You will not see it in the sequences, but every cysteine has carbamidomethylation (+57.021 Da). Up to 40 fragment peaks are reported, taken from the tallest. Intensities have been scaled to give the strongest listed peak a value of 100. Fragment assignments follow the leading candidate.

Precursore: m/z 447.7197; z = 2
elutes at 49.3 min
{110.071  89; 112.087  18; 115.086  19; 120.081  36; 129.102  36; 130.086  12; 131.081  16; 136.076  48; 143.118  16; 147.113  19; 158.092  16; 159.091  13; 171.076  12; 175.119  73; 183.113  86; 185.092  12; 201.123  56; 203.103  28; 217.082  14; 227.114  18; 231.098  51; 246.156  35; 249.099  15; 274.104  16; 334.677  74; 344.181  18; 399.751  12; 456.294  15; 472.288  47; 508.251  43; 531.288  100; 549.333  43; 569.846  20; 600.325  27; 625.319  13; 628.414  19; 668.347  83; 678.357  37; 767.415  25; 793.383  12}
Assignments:
- 112.087: immonium R-NH3
- 120.081: immonium F
- 158.092: y1-NH3
- 175.119: y1
- 217.082: b2
- 274.104: b3
- 508.251: y4
- 678.357: y6
- 793.383: y7
Suggested sequence: TDGIFGER [98%]
Mods: none; Calculated mass: 893.4243 Da; Share of listed intensity explained: 20%; Bond coverage: 5 of 7; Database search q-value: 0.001

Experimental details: The proteins had been digested by trypsin. The spectra come from Orbitrap Exploris 480, and fragmentation was by HCD.